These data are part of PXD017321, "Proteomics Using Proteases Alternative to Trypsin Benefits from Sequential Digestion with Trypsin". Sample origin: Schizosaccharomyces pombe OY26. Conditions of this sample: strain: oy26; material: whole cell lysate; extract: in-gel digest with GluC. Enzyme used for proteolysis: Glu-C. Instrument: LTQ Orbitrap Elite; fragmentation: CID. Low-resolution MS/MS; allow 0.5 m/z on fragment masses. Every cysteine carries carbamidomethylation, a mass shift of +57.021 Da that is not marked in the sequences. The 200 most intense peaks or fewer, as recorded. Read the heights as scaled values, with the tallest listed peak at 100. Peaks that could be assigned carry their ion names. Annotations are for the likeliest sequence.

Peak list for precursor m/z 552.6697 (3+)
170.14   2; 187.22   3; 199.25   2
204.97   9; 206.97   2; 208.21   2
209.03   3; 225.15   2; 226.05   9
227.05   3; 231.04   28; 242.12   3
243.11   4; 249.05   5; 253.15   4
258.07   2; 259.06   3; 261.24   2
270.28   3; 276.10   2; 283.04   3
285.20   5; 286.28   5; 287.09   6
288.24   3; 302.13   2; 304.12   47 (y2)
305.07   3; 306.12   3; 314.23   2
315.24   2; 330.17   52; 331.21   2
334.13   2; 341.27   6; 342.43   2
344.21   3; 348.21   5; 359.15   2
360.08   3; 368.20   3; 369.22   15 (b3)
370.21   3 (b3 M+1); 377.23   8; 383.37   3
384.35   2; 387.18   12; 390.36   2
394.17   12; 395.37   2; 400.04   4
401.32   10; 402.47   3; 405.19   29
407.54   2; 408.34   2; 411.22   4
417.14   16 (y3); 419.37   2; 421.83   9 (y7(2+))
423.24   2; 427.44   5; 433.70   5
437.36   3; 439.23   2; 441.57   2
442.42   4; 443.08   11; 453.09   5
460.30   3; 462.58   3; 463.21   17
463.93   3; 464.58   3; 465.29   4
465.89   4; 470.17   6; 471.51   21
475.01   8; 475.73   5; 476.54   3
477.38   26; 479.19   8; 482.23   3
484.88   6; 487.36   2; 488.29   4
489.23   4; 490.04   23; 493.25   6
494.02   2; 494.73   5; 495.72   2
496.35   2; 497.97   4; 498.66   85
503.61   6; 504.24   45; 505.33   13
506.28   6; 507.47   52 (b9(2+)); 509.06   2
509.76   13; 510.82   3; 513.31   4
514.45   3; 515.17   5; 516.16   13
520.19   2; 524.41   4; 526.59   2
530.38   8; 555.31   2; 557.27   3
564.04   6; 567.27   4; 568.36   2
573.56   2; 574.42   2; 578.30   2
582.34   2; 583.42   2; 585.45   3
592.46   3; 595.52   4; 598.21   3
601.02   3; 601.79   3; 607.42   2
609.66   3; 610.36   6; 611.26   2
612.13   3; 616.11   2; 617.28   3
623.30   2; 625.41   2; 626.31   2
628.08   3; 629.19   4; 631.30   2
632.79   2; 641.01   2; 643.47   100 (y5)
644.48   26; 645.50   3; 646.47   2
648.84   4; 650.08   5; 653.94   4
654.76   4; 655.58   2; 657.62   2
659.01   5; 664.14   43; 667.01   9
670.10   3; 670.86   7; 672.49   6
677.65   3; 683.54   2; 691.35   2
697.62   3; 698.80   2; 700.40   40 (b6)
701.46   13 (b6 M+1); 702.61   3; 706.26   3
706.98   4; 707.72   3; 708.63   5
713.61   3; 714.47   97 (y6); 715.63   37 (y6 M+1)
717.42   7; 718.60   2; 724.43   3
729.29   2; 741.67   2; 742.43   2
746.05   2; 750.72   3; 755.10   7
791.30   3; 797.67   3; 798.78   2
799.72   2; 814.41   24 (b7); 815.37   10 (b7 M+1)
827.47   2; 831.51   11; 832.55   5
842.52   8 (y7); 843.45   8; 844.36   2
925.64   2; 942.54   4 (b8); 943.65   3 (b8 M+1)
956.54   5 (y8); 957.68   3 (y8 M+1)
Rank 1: RIVYPANKAIIIRE
How sure: almost certain, 99%
Also possible: none close
Formula: C76H130N22O19; Mass error: -0.6 ppm; Explained intensity: 32%; Backbone bonds with an ion: 7 of 13; Protein's organism: Schizosaccharomyces pombe; Precursor neutral mass: 1654.987 Da